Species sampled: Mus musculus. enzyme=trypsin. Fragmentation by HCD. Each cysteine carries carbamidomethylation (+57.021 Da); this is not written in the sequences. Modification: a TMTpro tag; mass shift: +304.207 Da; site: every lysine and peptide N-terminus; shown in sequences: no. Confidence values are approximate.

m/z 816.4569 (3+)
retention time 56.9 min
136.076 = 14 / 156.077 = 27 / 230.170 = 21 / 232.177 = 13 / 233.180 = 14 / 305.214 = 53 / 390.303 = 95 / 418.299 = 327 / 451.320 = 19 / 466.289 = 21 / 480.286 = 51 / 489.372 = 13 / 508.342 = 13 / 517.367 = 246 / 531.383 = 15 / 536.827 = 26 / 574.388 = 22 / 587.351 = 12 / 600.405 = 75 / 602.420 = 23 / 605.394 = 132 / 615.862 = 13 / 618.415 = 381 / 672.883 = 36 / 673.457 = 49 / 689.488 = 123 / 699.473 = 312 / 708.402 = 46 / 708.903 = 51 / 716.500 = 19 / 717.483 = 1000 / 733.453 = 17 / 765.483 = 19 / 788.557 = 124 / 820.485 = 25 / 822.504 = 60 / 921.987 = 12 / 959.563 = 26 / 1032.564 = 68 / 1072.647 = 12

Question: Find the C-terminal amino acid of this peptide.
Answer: Lysine (K).

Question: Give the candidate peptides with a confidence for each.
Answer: LIAYGHITGNAPDSGAPGK
Chance of being right: 99%

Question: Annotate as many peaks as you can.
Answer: 418.30 (b1+) | 605.39 (y3+) | 390.30 (a1+) | 1032.56 (y8+) | 822.50 (b5+) | 305.21 (tag ion) | 708.90 (b11++ 13C) | 480.29 (b6++) | 708.40 (b11++) | 672.88 (b10++) | 536.83 (b7++) | 959.56 (b6+) | 820.49 (y6+) | 602.42 (b3+) | 765.48 (b4+) | 451.32 (y1+) | 733.45 (y5+) | 531.38 (b2+) | 136.08 (immonium Y) | 508.34 (y2+) | 615.86 (b9++) | 1072.65 (b7+) | 921.99 (b16++) | 587.35 (b8++)

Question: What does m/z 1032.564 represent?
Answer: What appears at m/z 1032.564 is y8+, namely the last 8 residues (PDSGAPGK), charge 1+.

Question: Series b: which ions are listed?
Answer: b1, b2, b3, b4, b5, b6, b7, b8, b9, b10, b11 and b16.

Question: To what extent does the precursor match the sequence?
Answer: Calc. m/z 816.4561, error +0.9 ppm.